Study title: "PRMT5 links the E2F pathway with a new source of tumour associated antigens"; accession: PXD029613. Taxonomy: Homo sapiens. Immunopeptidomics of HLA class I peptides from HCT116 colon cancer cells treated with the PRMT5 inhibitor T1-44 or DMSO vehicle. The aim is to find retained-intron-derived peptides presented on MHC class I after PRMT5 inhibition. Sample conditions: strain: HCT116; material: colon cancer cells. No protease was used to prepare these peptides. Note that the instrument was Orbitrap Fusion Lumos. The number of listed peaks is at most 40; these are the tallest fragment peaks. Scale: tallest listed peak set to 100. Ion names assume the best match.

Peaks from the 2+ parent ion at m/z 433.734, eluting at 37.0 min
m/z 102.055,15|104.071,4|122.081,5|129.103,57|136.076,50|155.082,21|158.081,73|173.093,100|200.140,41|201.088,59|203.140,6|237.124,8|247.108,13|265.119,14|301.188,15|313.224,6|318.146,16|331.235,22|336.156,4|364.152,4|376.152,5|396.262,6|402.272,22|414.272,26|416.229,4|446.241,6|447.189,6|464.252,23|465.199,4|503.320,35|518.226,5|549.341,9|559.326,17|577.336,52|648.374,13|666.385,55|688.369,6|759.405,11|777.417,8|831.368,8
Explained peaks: 203.140 is y2 +IA, 331.235 is y3 +K, 402.272 is y4 +A, 503.320 is y5 +T, 666.385 is y6 +Y, 201.088 is b2 +AE, 364.152 is b3 +Y, 465.199 is b4 +T, 777.417 is b7 +AKI, 313.224 is y3-H2O, 648.374 is y6-H2O, 447.189 is b4-H2O, 518.226 is b5-H2O, 759.405 is b7-H2O, 173.093 is a2, 336.156 is a3, 200.140 is int(AK), 237.124 is int(YT-CO), 247.108 is int(YT-H2O), 265.119 is int(YT), 301.188 is int(TAK), 414.272 is int(TAKI), 464.252 is int(YTAK), 102.055 is immonium E, 136.076 is immonium Y
Likeliest peptide: AEYTAKIA
Estimated confidence: 99%
PTMs: none
Share of listed intensity explained: 66%
Backbone bonds with an ion: 6 of 7
Protein match: Ezrin (EZR, P15311)
Organism: Homo sapiens